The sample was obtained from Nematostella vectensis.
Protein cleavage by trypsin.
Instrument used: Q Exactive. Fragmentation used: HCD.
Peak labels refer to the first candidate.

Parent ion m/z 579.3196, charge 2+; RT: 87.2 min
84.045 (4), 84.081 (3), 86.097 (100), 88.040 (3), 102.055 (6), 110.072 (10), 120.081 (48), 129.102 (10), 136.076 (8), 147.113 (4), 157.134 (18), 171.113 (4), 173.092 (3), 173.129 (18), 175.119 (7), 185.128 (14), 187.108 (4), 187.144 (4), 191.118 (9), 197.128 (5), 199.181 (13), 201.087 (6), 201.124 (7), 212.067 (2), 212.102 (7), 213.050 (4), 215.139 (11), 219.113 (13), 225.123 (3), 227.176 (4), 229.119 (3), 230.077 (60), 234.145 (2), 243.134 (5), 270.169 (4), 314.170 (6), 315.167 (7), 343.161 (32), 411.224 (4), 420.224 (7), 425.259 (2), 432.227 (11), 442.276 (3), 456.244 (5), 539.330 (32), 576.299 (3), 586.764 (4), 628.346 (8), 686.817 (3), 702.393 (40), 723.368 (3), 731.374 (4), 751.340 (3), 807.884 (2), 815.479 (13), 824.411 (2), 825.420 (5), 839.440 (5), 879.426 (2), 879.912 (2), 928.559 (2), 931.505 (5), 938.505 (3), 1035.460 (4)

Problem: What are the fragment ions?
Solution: 175.119 y1, 442.276 y4, 539.330 y5, 270.169 y5²⁺, 702.393 y6, 815.479 y7, 928.559 y8, 230.077 b2, 343.161 b3, 456.244 b4, 212.067 b2-H2O, 213.050 b2-NH3, 88.040 a1, 315.167 a3, 171.113 internal IG, 199.181 internal LI-CO, 227.176 internal LI, 86.097 imm(L/I), 136.076 imm(Y)

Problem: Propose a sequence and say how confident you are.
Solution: DNLIYPPIGR (0.99)

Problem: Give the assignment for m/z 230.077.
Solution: The peak at m/z 230.077 is b2: the first 2 residues (DN), charge 1+.